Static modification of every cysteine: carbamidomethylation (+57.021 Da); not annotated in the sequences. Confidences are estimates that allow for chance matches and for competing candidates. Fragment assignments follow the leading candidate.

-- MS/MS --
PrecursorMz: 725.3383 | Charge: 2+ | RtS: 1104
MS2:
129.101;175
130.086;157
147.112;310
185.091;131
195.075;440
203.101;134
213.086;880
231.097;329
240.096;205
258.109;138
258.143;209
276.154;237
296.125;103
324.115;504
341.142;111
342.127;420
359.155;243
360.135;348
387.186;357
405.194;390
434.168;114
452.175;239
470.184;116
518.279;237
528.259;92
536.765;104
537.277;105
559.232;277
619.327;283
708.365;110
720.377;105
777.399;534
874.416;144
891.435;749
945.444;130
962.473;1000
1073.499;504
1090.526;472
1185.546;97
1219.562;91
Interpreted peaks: y1 +K at 147.112, y2 +E at 276.154, y3 +E at 405.194, y4 +I at 518.279, y5 +T at 619.327, y6 +T at 720.377, y7 +G at 777.399, y8 +N at 891.435, y9 +A at 962.473, y10 +Q at 1090.526, y11 +E at 1219.562, b2 +[Acetyl]-ST at 231.097, b3 +E at 360.135, b5 +QA at 559.232, y1-H2O at 129.101, y1-NH3 at 130.086, y2-H2O at 258.143, y3-H2O at 387.186, y8-NH3 at 874.416, y9-NH3 at 945.444, y10-NH3 at 1073.499, y10-H2O 2+ at 536.765, b2-H2O at 213.086, b3-H2O at 342.127, b4-H2O at 470.184, a2 at 203.101, int(EQ-H2O) at 240.096, int(EQ) at 258.109, int(TEQ-H2O) at 341.142, int(TEQ) at 359.155
Shortlist:
1) [Acetyl]-STEQANGTTIEEK | 99%
Mods: acetylation on the N-terminus | Precursor mass error: -0.7 ppm | Explained intensity: 83% | Backbone bonds with an ion: 11 of 12 | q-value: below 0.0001 | Protein match: CSD domain-containing protein (cey-4, G5EDV3) | Stretches of unproven order: S1-T2

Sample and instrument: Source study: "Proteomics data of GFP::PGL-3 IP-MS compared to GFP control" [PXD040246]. The sample was taken from Caenorhabditis elegans. The sample: material: embryos; treatment: heat stress (26 °C); extract: GFP-Trap immunoprecipitation. Proteolysis: trypsin. Instrument: Orbitrap Exploris 480 (fragmentation by HCD).